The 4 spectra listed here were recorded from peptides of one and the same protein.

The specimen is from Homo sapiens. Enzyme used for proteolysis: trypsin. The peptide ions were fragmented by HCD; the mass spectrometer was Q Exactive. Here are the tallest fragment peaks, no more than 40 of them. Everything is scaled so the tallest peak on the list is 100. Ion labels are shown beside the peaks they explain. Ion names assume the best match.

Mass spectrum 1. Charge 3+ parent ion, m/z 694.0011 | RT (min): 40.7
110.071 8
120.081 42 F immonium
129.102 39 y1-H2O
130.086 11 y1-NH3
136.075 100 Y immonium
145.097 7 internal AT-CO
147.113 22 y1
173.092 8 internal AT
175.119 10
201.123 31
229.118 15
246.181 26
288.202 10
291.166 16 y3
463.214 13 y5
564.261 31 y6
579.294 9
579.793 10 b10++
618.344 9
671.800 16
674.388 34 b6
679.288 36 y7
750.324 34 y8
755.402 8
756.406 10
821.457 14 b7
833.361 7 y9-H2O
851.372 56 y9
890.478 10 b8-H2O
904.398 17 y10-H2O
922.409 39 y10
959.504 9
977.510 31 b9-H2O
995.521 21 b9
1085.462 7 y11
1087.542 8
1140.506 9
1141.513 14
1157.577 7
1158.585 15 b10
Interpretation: KLM[Oxidation]ATLFSSYATADTGDSGK
Probability correct: 99%

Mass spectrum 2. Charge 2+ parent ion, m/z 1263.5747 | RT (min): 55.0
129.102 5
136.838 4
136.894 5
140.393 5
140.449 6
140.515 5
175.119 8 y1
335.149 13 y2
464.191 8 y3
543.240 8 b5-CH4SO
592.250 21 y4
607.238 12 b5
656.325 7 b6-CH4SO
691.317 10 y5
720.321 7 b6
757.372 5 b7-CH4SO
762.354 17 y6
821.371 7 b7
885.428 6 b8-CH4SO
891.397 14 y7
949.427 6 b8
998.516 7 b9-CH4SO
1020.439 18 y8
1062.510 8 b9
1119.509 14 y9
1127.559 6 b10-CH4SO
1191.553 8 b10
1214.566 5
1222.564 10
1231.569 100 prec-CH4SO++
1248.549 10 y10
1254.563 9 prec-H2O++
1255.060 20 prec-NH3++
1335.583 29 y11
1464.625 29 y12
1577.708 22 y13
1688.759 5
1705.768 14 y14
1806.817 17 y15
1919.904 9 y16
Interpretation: KM[Oxidation]ESDLTQLQ[Deamidated]SEVEEAVQEC[Carbamidomethyl]R
Probability correct: 99%

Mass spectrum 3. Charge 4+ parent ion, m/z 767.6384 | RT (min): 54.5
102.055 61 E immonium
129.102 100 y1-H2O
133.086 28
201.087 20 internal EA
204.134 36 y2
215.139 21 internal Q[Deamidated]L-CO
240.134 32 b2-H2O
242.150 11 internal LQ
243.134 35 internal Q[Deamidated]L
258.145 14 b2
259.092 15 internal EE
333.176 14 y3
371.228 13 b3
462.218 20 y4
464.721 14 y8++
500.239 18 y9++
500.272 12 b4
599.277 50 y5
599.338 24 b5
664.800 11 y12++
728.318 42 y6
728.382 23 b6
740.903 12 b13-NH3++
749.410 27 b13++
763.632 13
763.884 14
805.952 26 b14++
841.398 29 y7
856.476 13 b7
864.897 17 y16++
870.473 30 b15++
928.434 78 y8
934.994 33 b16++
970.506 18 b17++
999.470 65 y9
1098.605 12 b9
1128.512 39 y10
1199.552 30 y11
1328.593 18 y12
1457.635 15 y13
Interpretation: KQ[Deamidated]LEVEKLELQSALEEAEASLEHEEGK
Probability correct: 98%

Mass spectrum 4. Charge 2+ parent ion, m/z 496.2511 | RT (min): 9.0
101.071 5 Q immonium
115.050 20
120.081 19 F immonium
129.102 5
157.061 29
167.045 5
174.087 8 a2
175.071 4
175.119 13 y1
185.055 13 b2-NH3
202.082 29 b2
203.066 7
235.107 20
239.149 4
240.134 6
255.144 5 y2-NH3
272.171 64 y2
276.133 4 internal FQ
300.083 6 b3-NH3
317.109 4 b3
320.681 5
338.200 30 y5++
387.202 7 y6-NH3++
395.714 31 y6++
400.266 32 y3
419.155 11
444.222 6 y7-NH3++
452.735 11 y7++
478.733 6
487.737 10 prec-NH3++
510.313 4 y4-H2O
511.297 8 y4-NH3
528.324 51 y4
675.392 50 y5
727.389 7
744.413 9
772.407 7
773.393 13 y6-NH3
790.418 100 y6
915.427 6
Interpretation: SNN[Deamidated]FQKPR
Probability correct: 99%

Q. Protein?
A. Myosin-6 (MYH6, P13533).